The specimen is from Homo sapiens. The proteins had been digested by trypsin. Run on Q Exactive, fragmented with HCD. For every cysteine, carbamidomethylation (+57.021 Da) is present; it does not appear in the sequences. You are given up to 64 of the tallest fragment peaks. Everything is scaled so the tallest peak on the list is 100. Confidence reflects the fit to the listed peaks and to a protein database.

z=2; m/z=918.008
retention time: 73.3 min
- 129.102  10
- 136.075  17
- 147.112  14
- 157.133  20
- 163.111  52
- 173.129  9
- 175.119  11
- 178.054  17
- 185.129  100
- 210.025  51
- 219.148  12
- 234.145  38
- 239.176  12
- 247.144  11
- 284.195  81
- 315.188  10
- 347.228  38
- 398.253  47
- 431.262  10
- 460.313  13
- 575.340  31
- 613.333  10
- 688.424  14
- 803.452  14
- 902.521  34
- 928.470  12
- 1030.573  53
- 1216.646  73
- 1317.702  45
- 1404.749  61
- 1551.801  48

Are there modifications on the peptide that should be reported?
No, none to report.

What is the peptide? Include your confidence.
ALVFSTWQDVLDIISK
Certainty: very likely

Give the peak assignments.
| m/z | ion |
|---|---|
| 129.102 | y1-18 |
| 147.112 | y1 |
| 157.133 | a2 |
| 185.129 | b2 |
| 219.148 | VF-28 internal |
| 234.145 | y2 |
| 247.144 | VF internal |
| 284.195 | b3 |
| 347.228 | y3 |
| 431.262 | b4 |
| 460.313 | y4 |
| 575.340 | y5 |
| 688.424 | y6 |
| 902.521 | y8 |
| 1030.573 | y9 |
| 1216.646 | y10 |
| 1317.702 | y11 |
| 1404.749 | y12 |
| 1551.801 | y13 |